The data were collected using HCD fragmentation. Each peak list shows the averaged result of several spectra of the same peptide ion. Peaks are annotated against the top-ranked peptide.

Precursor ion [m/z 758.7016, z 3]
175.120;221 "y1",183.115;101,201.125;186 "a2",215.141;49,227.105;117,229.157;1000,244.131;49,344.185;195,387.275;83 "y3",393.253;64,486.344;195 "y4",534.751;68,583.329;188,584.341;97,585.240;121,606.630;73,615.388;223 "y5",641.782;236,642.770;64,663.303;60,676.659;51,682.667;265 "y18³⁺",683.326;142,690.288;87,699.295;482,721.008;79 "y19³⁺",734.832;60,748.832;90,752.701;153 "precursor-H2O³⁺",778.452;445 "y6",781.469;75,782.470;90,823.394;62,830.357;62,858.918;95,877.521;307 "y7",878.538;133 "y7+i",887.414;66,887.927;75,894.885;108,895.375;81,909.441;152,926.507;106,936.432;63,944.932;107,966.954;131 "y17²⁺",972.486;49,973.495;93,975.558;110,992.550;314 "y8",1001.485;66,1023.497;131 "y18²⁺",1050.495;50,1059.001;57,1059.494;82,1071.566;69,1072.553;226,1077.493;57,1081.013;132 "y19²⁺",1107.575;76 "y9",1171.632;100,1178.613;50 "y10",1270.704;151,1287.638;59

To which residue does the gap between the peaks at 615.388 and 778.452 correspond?
The gap equals 163.064 and corresponds to tyrosine (Y), which has a residue mass of 163.063.

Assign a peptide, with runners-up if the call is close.
LDLDTASTQLADDVYEVVLR with a potassium ion in place of a proton (+37.956 Da); the site is not settled
Estimated confidence: 0.99